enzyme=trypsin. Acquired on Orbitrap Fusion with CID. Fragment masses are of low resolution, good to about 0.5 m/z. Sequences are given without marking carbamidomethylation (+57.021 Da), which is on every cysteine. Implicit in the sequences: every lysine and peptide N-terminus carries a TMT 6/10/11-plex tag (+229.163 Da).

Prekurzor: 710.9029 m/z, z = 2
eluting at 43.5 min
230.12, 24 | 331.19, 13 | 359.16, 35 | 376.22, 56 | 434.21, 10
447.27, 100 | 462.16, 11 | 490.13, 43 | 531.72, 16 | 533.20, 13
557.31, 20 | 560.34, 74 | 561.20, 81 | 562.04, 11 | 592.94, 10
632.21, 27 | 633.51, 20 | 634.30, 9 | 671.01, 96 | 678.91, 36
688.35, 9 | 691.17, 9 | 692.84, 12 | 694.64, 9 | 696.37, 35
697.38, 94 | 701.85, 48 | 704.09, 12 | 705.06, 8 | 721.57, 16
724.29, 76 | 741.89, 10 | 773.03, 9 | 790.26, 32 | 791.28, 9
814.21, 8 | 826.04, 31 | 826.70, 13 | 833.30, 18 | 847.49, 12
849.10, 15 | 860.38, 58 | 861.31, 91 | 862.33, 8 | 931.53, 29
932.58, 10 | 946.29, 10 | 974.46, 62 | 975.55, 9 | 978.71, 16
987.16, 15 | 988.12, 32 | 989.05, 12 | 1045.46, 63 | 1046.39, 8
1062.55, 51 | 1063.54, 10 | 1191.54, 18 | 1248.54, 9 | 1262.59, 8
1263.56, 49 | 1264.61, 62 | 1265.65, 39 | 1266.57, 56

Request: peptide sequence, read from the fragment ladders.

The 2+ precursor at m/z 710.9029 corresponds to a neutral mass of 1419.791 Da.

Here is the y series, read from the C-terminus and starting from water plus a proton (19.018):
y1 376.22: +357.20 = K(+229.16)
y2 447.27: +71.05 = A
y3 560.34: +113.07 = L/I
y4 697.38: +137.04 = H
y5 860.38: +163.00 = Y
y6 931.53: +71.15 = A
y7 1062.55: +131.02 = M
Last y ion to MH+: 358.25 = E with the terminal +229.16

The b ions, taken from the N-terminus, build up from a proton (1.007):
b1 359.16: +358.15 = E with the terminal +229.16
b2 490.13: +130.97 = M
b3 561.20: +71.07 = A
b4 724.29: +163.09 = Y
b5 861.31: +137.02 = H
b6 974.46: +113.15 = L/I
b7 1045.46: +71.00 = A
Going from the last b ion to the whole peptide (MH+ minus water): 357.33 = K(+229.16)

With a calculated mass of 1419.795 Da, EMAYHLAK is the matched peptide. Telling L from I takes more than these masses.

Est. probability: 0.99
Identified fragments: a1 = 331.19; b1 = 359.16; y1 = 376.22; y2 = 447.27; a2 = 462.16; b2 = 490.13; y7++ = 531.72; a3 = 533.20; y3 = 560.34; b3 = 561.20; b3 isotope = 562.04; y4 = 697.38; prec-H2O++ = 701.85; b4 = 724.29; y5 = 860.38; b5 = 861.31; b5 isotope = 862.33; y6 = 931.53; y6 isotope = 932.58; b6 = 974.46; b6 isotope = 975.55; b7 = 1045.46; b7 isotope = 1046.39; y7 = 1062.55; y7 isotope = 1063.54